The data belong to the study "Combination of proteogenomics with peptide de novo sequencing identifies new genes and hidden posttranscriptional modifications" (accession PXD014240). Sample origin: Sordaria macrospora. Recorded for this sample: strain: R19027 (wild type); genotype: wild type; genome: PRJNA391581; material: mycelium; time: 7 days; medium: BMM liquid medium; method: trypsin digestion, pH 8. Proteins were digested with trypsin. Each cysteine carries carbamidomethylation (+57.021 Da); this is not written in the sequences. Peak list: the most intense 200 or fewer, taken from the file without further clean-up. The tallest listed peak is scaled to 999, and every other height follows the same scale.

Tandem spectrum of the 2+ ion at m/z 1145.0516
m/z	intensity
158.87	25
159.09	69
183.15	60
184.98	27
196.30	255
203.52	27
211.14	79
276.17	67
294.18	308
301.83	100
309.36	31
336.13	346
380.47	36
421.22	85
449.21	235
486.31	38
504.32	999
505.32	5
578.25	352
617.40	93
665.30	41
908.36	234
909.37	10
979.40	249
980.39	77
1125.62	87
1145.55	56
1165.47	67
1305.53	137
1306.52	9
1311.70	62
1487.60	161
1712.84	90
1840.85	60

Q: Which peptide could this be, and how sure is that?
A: {"(pyro)-QSHLESNEAWSAYWLPIFK": "almost certain, 99%"}

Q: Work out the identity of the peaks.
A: y2 (294.18), y4 (504.32), y5 (617.40), b3 (336.13), b4 (449.21), b5 (578.25), b6 (665.30), b8 (908.36), b9 (979.40), b10 (1165.47), y2-H2O (276.17), b12-H2O (1305.53), a4 (421.22), internal-LP-CO (183.15), internal-LP (211.14), Imm-W (159.09), y4 M+1 (505.32), b8 M+1 (909.37), b12-H2O M+1 (1306.52)